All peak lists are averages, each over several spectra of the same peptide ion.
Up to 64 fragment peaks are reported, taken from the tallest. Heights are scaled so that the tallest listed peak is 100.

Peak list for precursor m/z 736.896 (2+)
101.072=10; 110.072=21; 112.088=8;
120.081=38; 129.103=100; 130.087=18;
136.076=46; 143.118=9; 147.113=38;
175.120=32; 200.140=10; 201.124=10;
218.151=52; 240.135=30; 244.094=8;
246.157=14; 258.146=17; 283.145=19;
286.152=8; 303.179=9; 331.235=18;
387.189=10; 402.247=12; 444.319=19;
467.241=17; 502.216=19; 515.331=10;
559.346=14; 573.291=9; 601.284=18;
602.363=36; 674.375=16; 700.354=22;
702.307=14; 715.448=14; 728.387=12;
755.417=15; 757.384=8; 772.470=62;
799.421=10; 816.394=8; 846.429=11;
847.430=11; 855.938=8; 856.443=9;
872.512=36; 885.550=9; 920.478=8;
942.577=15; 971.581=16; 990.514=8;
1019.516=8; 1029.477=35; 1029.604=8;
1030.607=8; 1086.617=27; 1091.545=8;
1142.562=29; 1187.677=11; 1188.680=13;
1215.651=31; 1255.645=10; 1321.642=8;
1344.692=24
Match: KEEDVVVDDLLAK
Probability correct: 99%
Other contenders: -
Modifications: none; Chemical formula: C64H109N15O24; Matched intensity: 54%; Backbone bonds with an ion: 12 of 12; Order not fixed by the main ion series: none
Marked peaks:
147.113 → y1
218.151 → y2
331.235 → y3
444.319 → y4
559.346 → y5
674.375 → y6
872.512 → y8
971.581 → y9
1086.617 → y10
1215.651 → y11
1344.692 → y12
258.146 → b2
387.189 → b3
502.216 → b4
601.284 → b5
700.354 → b6
799.421 → b7
1029.477 → b9
1142.562 → b10
1255.645 → b11
129.103 → y1-H2O
130.087 → y1-NH3
200.140 → y2-H2O
201.124 → y2-NH3
240.135 → b2-H2O
573.291 → a5
728.387 → p-NH3^2

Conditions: Origin (species): Escherichia coli. The method of fragmentation was HCD.